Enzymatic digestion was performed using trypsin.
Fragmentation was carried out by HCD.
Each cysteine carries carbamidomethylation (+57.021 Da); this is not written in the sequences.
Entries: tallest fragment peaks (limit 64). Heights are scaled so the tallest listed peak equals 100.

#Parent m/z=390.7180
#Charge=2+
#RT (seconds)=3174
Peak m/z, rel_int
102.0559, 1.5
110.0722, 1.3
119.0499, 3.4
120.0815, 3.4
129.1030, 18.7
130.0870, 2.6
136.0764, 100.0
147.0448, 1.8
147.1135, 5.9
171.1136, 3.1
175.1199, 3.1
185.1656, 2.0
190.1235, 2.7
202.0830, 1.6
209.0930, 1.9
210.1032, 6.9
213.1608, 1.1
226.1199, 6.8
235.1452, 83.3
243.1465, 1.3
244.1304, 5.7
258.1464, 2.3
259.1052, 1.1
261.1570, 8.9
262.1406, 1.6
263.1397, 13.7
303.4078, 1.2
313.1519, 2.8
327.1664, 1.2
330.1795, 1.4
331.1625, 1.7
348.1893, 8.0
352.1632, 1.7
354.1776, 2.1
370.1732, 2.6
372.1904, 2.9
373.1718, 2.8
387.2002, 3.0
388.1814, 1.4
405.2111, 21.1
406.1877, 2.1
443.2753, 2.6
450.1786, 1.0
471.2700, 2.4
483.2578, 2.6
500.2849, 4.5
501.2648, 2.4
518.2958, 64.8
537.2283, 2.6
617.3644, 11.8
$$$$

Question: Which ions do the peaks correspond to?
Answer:
m/z 147.1135: y1
m/z 261.1570: y2
m/z 348.1893: y3
m/z 405.2111: y4
m/z 518.2958: y5
m/z 617.3644: y6
m/z 263.1397: b2
m/z 129.1030: y1-H2O
m/z 130.0870: y1-NH3
m/z 243.1465: y2-H2O
m/z 244.1304: y2-NH3
m/z 330.1795: y3-H2O
m/z 331.1625: y3-NH3
m/z 387.2002: y4-H2O
m/z 388.1814: y4-NH3
m/z 500.2849: y5-H2O
m/z 501.2648: y5-NH3
m/z 235.1452: a2
m/z 171.1136: int LG
m/z 185.1656: int VL-CO
m/z 202.0830: int SN
m/z 213.1608: int VL
m/z 258.1464: int LGS
m/z 259.1052: int GSN
m/z 372.1904: int LGSN
m/z 136.0764: Y immonium

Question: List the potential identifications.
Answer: YVLGSNK
Estimated confidence: firm, 99%

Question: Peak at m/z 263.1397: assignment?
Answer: Ion: b2. m/z: 263.1397. Corresponds to the first 2 residues (YV), charge 1+.

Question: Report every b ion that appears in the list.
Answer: b2.

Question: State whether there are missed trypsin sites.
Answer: None.

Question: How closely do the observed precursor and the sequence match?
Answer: Referenced to the computed m/z of 390.7162, the error is +4.7 ppm.